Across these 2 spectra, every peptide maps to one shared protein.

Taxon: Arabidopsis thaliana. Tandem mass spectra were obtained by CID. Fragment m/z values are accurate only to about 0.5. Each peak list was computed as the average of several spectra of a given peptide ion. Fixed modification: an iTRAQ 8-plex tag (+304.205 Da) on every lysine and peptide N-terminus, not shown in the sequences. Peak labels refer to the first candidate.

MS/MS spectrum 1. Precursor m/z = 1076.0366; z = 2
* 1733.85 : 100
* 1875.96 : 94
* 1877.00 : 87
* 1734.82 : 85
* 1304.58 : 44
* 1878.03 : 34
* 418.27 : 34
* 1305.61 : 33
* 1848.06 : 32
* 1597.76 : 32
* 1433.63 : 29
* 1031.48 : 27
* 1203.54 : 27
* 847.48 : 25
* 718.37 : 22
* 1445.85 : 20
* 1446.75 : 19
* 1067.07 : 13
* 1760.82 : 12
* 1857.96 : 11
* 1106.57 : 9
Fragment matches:
* 418.27 = b1
* 718.37 = b3
* 847.48 = b4
* 1031.48 = b6-H2O
* 1067.07 = prec-H2O^2
* 1106.57 = b7
* 1203.54 = y10
* 1304.58 = y11
* 1305.61 = y11 M+1
* 1433.63 = y12
* 1445.85 = b10
* 1446.75 = b10 M+1
* 1733.85 = y14
* 1734.82 = y14 M+1
* 1760.82 = b12
* 1857.96 = b13-H2O
* 1875.96 = b13
* 1877.00 = b13 M+1
Call: IHYETTGPEIWEDTR
Probability: 99%

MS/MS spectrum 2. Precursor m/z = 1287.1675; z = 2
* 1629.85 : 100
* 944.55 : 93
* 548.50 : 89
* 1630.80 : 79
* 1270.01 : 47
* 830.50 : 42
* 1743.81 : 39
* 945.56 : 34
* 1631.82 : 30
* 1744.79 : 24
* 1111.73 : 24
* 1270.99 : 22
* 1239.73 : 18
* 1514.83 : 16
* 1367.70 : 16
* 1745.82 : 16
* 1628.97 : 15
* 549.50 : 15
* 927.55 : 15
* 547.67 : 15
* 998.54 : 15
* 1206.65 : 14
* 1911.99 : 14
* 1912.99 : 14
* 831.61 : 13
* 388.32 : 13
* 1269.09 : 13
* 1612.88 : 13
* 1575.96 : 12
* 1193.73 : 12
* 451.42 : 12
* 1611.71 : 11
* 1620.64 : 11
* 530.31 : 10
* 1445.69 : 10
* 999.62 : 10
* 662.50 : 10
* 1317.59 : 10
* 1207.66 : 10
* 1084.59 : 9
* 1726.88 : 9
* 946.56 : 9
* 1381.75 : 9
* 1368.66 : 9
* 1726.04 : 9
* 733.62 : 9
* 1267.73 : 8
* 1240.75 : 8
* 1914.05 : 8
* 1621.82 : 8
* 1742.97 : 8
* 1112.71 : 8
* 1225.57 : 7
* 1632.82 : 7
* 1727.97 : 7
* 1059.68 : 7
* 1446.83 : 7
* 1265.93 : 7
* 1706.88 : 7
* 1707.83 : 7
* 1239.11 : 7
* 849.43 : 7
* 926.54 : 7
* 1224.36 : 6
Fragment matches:
* 451.42 = y1
* 548.50 = y2
* 549.50 = y2 M+1
* 662.50 = y3
* 733.62 = y4
* 830.50 = y5
* 831.61 = y5 M+1
* 849.43 = b5-H2O
* 927.55 = y6-NH3
* 944.55 = y6
* 945.56 = y6 M+1
* 998.54 = b6
* 999.62 = b6 M+1
* 1059.68 = y7
* 1084.59 = y16^2
* 1111.73 = b7
* 1112.71 = b7 M+1
* 1206.65 = y8
* 1207.66 = y8 M+1
* 1239.73 = b8
* 1240.75 = b8 M+1
* 1367.70 = b9
* 1368.66 = b9 M+1
* 1445.69 = y10-NH3
* 1446.83 = y10-NH3 M+1
* 1514.83 = b10
* 1575.96 = y11
* 1612.88 = b11-NH3
* 1629.85 = b11
* 1630.80 = b11 M+1
* 1706.88 = y12
* 1707.83 = y12 M+1
* 1743.81 = b12
* 1744.79 = b12 M+1
* 1911.99 = b14
* 1912.99 = b14 M+1
Call: TPNSYMLQQFDNPANPK
Probability: 99%

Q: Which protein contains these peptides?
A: Cysteine synthase, chloroplastic/chromoplastic (OASB, P47999).

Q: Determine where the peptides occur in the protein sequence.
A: TPNSYMLQQFDNPANPK (209-225), IHYETTGPEIWEDTR (226-240).

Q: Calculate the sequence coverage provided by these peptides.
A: Sequence coverage: 32/392 residues, 8%.